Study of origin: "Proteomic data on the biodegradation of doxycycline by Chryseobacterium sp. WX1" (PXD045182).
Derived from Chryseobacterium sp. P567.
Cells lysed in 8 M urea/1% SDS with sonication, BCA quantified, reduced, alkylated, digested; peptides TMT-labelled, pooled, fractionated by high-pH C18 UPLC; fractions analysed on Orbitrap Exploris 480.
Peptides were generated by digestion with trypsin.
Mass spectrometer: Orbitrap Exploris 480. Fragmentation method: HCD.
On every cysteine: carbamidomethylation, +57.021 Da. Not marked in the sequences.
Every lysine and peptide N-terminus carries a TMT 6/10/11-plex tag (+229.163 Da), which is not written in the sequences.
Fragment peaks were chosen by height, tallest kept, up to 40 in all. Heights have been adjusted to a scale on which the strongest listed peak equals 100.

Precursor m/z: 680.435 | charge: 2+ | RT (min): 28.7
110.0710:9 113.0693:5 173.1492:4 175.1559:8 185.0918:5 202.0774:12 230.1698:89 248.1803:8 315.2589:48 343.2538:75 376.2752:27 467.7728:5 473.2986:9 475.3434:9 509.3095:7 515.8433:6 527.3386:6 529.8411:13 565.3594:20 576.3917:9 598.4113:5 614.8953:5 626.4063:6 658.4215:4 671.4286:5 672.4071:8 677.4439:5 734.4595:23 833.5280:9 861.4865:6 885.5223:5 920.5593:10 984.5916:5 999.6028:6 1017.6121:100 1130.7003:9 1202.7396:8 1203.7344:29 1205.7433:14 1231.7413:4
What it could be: {"LPSVGTTVK": "confident, 99%"}
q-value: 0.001; From protein: Thiol peroxidase (tpx, A0A411DM60); Precursor neutral mass: 1358.855 Da; Order not fixed by the main ion series: none
Fragment ions: y8 (1017.6121), whole tag (230.1698), b1 (343.2538), a1 (315.2589), y1 (376.2752), y5 (734.4595), y7 (920.5593), y3 (576.3917), y6 (833.5280), y2 (475.3434), y8 2+ (509.3095), b4 (626.4063), y8-H2O (999.6028), b3 (527.3386), prec-H2O 2+ (671.4286), y4 (677.4439), PS internal (185.0918), a4 (598.4113), b7 (885.5223), b8 (984.5916)